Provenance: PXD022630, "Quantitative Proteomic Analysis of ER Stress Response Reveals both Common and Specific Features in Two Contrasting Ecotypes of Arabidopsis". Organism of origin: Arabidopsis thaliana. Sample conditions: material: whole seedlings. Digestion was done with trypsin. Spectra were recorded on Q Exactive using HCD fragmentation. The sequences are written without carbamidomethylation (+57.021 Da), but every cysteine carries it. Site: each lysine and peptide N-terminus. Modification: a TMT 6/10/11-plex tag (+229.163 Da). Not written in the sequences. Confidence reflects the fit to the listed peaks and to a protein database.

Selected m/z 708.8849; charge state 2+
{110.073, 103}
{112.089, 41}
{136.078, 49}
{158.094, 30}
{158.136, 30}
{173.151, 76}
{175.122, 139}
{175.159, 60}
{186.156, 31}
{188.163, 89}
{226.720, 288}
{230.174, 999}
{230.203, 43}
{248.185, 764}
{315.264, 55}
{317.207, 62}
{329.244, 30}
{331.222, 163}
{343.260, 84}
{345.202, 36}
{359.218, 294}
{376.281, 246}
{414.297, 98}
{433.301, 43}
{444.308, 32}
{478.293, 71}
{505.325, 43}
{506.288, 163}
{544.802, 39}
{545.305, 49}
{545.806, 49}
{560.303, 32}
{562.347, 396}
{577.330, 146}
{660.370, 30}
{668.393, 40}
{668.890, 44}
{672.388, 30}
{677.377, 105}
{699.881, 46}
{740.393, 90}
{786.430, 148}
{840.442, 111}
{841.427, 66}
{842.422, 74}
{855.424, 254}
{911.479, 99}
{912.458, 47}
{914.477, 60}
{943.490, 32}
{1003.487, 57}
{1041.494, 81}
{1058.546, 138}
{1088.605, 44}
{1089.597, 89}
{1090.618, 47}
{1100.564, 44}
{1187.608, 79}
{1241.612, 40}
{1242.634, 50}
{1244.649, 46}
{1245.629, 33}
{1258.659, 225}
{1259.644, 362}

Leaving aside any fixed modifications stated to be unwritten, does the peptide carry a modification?
No, nothing to report.

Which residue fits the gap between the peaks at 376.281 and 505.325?
With a residue mass of 129.043, glutamate (E) matches the gap of 129.044.

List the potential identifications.
- EFAYDGEK (confidence 0.99)

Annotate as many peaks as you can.
136.08 is immonium Y; 230.17 is intact tag; 331.22 is a1+; 359.22 is b1+; 376.28 is y1+; 478.29 is a2+; 505.33 is y2+; 506.29 is b2+; 562.35 is y3+; 577.33 is b3+; 677.38 is y4+; 699.88 is parent-H2O++; 740.39 is b4+; 840.44 is y5+; 855.42 is b5+; 911.48 is y6+; 1041.49 is b7+; 1058.55 is y7+

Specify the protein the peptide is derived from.
Protein argonaute 4 (AGO4, Q9ZVD5), residues 127 to 134; the same sequence is also encoded elsewhere (other genes: 4).

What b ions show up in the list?
b1, b2, b3, b4, b5 and b7.

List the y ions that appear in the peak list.
y1, y2, y3, y4, y5, y6 and y7.